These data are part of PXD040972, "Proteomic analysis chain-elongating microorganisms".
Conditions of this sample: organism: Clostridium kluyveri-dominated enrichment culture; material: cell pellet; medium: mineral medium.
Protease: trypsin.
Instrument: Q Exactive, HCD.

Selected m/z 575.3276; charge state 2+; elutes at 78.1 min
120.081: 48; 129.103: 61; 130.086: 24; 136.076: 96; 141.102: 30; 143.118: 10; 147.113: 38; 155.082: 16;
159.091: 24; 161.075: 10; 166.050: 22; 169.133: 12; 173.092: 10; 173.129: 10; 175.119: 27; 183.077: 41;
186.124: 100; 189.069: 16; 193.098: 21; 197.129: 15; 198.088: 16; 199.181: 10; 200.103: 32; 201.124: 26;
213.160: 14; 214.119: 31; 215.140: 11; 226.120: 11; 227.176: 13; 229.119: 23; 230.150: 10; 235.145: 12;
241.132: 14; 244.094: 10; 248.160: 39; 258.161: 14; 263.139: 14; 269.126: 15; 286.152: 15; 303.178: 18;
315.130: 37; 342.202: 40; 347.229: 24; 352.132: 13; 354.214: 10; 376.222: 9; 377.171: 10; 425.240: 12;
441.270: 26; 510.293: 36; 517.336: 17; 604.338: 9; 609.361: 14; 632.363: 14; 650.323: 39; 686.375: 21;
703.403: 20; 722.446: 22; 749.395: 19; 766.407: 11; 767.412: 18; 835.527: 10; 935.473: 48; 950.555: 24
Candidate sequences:
#1 AQDLLVYVTK [confident, 99%]
Mods: none; Bond coverage: 8 of 9; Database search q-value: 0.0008; Observed mass: 1148.641 Da
Marked peaks: 147.113 y1 +K, 248.160 y2 +T, 347.229 y3 +V, 510.293 y4 +Y, 609.361 y5 +V, 722.446 y6 +L, 835.527 y7 +L, 950.555 y8 +D, 200.103 b2 +AQ, 315.130 b3 +D, 129.103 y1-H2O, 130.086 y1-NH3, 230.150 y2-H2O, 183.077 b2-NH3, 342.202 internal DLL, 376.222 internal LVY, 441.270 internal DLLV, 136.076 imm. Y